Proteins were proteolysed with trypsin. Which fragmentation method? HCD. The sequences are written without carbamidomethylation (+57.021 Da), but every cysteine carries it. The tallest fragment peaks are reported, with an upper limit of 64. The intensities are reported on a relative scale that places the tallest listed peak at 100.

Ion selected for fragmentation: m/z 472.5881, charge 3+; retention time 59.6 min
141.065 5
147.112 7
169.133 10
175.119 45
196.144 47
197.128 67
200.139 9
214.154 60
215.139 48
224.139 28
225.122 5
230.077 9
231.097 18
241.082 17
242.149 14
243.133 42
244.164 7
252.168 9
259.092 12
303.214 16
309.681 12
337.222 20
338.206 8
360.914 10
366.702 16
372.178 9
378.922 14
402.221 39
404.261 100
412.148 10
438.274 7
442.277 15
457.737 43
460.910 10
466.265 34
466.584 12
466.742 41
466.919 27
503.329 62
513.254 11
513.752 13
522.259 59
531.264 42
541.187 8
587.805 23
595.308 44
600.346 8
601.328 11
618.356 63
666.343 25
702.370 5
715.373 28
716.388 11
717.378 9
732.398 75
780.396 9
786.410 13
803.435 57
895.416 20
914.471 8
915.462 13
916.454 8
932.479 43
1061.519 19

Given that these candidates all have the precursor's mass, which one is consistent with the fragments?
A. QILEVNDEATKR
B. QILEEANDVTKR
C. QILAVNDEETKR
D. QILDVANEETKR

B

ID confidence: almost certain
Ions assigned: 175.119 -> y1+; 303.214 -> y2+; 404.261 -> y3+; 503.329 -> y4+; 252.168 -> y4++; 618.356 -> y5+; 309.681 -> y5++; 732.398 -> y6+; 366.702 -> y6++; 803.435 -> y7+; 402.221 -> y7++; 932.479 -> y8+; 466.742 -> y8++; 1061.519 -> y9+; 531.264 -> y9++; 587.805 -> y10++; 242.149 -> b2+; 600.346 -> y5-H2O+; 601.328 -> y5-NH3+; 715.373 -> y6-NH3+; 786.410 -> y7-NH3+; 914.471 -> y8-H2O+; 457.737 -> y8-H2O++; 522.259 -> y9-H2O++; 224.139 -> b2-H2O+; 225.122 -> b2-NH3+; 337.222 -> b3-H2O+; 338.206 -> b3-NH3+; 466.265 -> b4-H2O+; 595.308 -> b5-H2O+; 666.343 -> b6-H2O+; 895.416 -> b8-H2O+; 214.154 -> a2+; 466.584 -> p-H2O+++; 215.139 -> int. LE-CO; 230.077 -> int. ND; 231.097 -> int. EE-CO; 241.082 -> int. EE-H2O; 243.133 -> int. LE; 259.092 -> int. EE; 372.178 -> int. LEE